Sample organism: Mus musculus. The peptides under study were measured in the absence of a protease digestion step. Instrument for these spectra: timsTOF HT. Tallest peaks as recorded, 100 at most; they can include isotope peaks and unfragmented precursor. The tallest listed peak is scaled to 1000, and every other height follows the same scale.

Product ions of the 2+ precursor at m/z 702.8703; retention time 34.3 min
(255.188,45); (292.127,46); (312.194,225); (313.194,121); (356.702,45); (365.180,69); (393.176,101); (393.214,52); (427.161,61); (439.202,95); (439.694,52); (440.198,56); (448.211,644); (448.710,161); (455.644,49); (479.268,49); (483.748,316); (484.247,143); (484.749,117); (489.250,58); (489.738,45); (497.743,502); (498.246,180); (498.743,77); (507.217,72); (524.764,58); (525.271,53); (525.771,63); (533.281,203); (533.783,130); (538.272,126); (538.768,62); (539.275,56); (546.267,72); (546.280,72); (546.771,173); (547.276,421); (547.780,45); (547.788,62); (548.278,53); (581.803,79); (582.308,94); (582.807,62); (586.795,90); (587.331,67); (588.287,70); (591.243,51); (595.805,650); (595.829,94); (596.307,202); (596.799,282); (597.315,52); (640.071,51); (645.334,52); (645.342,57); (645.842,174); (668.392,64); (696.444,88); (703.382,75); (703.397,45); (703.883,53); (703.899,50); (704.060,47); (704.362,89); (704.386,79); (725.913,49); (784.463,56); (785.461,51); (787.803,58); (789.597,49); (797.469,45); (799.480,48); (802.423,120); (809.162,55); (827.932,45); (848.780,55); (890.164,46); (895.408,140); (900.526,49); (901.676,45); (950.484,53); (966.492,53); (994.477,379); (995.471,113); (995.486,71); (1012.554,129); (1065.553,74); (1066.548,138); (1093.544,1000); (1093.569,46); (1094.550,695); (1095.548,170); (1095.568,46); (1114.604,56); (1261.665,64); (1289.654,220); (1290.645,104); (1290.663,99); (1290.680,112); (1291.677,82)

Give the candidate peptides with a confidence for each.
SGFTNTMRVVPVP (secure, 99%)

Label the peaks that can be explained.
b3	292.13
y3	312.19
a4	365.18
b4	393.18
b8-H2O++	439.20
b8-NH3++	439.69
b8-NH3++ iso1	440.20
b8++	448.21
b8++ iso1	448.71
b9++	497.74
b9++ iso1	498.25
b5	507.22
b10-H2O++	538.27
b10++	547.28
b10++ iso1	547.78
b10++ iso2	548.28
b11-H2O++	586.80
b6-NH3	591.24
b11++	595.81
b11++ iso1	596.31
b12++	645.33
y7	797.47
b8	895.41
b9	994.48
b9 iso1	995.49
y9	1012.55
a10	1065.55
b10	1093.54
b10 iso1	1094.55
b10 iso2	1095.55
a12	1261.67
b12	1289.65
b12 iso1	1290.66
b12 iso2	1291.68

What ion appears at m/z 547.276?
The annotation at m/z 547.276 is b10++, which stands for the first 10 residues (SGFTNTMRVV), charge 2+.

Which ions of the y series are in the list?
y3, y7 and y9.

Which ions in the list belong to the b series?
b3, b4, b5, b8, b9, b10, b11 and b12.

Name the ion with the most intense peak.
The peak at m/z 1093.544 is assigned to b10, which represents the first 10 residues (SGFTNTMRVV), charge 1+.